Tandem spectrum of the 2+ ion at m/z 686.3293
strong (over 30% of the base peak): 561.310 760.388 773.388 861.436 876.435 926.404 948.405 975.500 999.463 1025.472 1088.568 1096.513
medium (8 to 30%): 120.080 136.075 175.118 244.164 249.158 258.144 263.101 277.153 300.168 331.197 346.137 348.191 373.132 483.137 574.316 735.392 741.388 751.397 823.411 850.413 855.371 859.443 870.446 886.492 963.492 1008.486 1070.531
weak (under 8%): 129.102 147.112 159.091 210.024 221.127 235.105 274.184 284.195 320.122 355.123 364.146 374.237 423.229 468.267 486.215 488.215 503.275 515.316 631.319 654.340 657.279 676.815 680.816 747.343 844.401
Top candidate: FDTFTWAEVQK
How sure: probable, 90%
Not ruled out: -
Modifications: none
Formula: C65H90N14O19
Error: -4.8 ppm
Intensity explained: 16%
Cleavages seen: 8 of 10
Protein match: Cytochrome b5 heme-binding domain-containing protein (PPAR00522_LOCUS14506, A0A7S0VCC7)
Location: 48-58
Measured neutral mass: 1370.644 Da
Stretches of unproven order: F1-D2, V9-Q10
Annotation:
147.112,y1
374.237,y3
503.275,y4
574.316,y5
760.388,y6
861.436,y7
263.101,b2
364.146,b3
129.102,y1-H2O
258.144,y2-NH3
844.401,y7-NH3
346.137,b3-H2O
235.105,a2
120.080,imm(F)
159.091,imm(W)

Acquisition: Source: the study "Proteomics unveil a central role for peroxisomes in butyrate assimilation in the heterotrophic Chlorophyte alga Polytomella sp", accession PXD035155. The sample was prepared from Polytomella sp. SAG 198.80. For digestion, trypsin was used. Instrument = Q Exactive HF.